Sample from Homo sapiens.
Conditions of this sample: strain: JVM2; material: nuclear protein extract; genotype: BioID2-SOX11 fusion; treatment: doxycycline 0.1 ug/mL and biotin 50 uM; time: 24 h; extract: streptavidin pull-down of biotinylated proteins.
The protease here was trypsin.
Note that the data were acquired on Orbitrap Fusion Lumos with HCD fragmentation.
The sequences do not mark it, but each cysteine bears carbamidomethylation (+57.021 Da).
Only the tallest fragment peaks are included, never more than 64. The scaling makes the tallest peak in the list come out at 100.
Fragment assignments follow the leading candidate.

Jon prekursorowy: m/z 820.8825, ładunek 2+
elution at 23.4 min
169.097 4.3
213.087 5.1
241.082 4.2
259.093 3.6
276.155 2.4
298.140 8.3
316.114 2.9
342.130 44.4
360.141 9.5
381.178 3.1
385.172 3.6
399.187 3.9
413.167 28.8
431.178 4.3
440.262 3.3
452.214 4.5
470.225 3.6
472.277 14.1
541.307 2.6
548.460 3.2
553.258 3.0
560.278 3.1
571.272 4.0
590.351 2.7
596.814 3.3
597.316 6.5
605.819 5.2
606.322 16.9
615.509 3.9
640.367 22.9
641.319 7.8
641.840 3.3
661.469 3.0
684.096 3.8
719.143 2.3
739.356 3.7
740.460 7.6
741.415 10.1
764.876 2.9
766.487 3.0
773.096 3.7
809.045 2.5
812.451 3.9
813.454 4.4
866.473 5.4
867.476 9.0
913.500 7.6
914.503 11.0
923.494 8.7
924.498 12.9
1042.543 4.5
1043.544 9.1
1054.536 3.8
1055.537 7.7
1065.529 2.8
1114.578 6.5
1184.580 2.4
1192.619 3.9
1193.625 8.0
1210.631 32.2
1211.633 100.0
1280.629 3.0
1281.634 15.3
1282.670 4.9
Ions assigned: 440.262 y(4), 541.307 y(5) +T, 866.473 y(8) +PEV, 923.494 y(9) +G, 1054.536 y(10) +M, 1280.629 y(12) +PE
Leading candidate: GSESPEMGPEVTPAPR [good, 90%]
PTMs: none; Molecular formula: C68H109N19O26S; Share of listed intensity explained: 5%; Taxon: Homo sapiens; Measured neutral mass: 1639.750 Da; Residues the ladder does not order: G1-S4, P5-E6, P9-V11, P13-R16